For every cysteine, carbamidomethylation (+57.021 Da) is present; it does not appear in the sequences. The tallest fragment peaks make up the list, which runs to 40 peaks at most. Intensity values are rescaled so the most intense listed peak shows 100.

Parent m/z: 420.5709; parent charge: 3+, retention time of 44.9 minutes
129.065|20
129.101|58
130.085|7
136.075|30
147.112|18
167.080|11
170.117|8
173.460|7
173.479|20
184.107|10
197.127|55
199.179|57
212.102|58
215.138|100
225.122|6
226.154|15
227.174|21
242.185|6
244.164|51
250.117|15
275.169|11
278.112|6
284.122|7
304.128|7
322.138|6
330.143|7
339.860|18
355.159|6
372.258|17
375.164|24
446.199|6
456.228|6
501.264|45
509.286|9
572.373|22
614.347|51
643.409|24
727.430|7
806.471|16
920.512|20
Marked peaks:
mz,ion
215.138,a2
129.101,y1-H2O
244.164,y2
136.075,immonium Y
643.409,y6
375.164,internal PNY
572.373,y5
920.512,y8
147.112,y1
339.860,y9+++
372.258,y3
806.471,y7
226.154,y2-H2O
509.286,y9++
130.085,y1-NH3
304.128,internal YAS-H2O
322.138,internal YAS
225.122,b2-H2O
446.199,internal PNYA
Call: EIPNYASLKPK
Estimated confidence: 99%
Calculated mass: 1258.6921 Da; Precursor error: -1.0 ppm; Matched intensity: 51%; Backbone bonds with an ion: 8 of 10; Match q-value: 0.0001; Neutral mass: 1258.691 Da; Order not fixed by the main ion series: E1-I2, S7-L8
Probably mixed in: LILPEGAK/2 at m/z 420.76, with b2 227.174, y3 275.169, y5 501.264, y6 614.347, y7 727.430

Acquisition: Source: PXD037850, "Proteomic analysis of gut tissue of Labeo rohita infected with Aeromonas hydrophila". The sample was obtained from Labeo rohita. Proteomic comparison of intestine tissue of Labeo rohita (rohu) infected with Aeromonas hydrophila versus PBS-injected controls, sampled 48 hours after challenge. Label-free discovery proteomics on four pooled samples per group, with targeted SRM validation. The sample: material: intestine tissue; treatment: vehicle (PBS injection); time: 48 hours post infection. Digestion: trypsin. Note that the data were acquired on Orbitrap Fusion with HCD fragmentation.